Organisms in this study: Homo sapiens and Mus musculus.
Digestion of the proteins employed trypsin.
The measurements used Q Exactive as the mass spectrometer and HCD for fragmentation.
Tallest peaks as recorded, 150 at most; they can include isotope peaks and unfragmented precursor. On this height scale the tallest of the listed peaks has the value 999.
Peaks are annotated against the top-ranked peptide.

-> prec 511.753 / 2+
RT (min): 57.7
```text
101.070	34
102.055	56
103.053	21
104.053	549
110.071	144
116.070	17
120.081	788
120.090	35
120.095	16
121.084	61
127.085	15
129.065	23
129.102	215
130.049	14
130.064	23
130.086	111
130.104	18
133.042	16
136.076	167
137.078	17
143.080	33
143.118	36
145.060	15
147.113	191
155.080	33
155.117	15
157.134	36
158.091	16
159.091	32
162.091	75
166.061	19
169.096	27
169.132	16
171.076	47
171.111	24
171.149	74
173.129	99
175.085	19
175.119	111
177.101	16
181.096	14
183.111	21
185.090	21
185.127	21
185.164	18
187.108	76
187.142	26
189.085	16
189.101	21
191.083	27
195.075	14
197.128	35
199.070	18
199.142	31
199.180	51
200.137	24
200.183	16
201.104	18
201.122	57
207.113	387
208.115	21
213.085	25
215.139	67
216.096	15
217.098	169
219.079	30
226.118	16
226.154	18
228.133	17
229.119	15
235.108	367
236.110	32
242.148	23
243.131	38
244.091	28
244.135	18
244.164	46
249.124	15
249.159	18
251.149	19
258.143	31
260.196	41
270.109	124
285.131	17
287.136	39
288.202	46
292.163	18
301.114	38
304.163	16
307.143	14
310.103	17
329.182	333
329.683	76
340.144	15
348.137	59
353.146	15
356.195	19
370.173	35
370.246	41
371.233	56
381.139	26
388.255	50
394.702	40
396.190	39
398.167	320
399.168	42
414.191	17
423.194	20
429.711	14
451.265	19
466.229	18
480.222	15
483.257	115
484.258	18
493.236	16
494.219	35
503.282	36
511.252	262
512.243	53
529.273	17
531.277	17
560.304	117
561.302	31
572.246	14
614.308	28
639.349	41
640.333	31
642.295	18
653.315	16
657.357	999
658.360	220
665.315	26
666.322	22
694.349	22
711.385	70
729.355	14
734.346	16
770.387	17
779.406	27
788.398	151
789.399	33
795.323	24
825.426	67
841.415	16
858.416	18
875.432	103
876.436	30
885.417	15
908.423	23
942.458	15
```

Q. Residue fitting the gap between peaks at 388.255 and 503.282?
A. The spacing comes out at 115.027. That corresponds to aspartate (D), residue mass 115.027.

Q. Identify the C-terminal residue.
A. Lysine (K)

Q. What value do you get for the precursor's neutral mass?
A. Taking the proton mass 1.00728 off the m/z and then multiplying by 2 gives 1021.491 Da.

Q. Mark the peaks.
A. 147.113 (y1 +K), 260.196 (y2 +I), 388.255 (y3 +Q), 503.282 (y4 +D), 560.304 (y5 +G), 657.357 (y6 +P), 329.182 (y6++), 788.398 (y7 +M), 394.702 (y7++), 875.432 (y8 +S), 235.108 (b2 +FS), 129.102 (y1-H2O), 130.086 (y1-NH3), 370.246 (y3-H2O), 371.233 (y3-NH3), 639.349 (y6-H2O), 640.333 (y6-NH3), 770.387 (y7-H2O), 217.098 (b2-H2O), 348.137 (b3-H2O), 207.113 (a2), 127.085 (int. PG-CO), 155.080 (int. PG), 191.083 (int. SM-CO), 216.096 (int. DQ-CO), 219.079 (int. SM), 242.148 (int. QI), 244.091 (int. DQ), 270.109 (int. PGD), 301.114 (int. GDQ), 398.167 (int. PGDQ), 511.252 (int. PGDQI), 101.070 (Imm-Q), 104.053 (Imm-M), 120.081 (Imm-F), 121.084 (Imm-F isotope), 208.115 (a2 isotope), 236.110 (b2 isotope), 329.683 (y6++ isotope), 399.168 (int. PGDQ isotope), 561.302 (y5 isotope), 658.360 (y6 isotope), 789.399 (y7 isotope), 876.436 (y8 isotope)

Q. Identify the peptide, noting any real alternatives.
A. FSMPGDQIK
Certainty: confident, 99%
Could also be: none close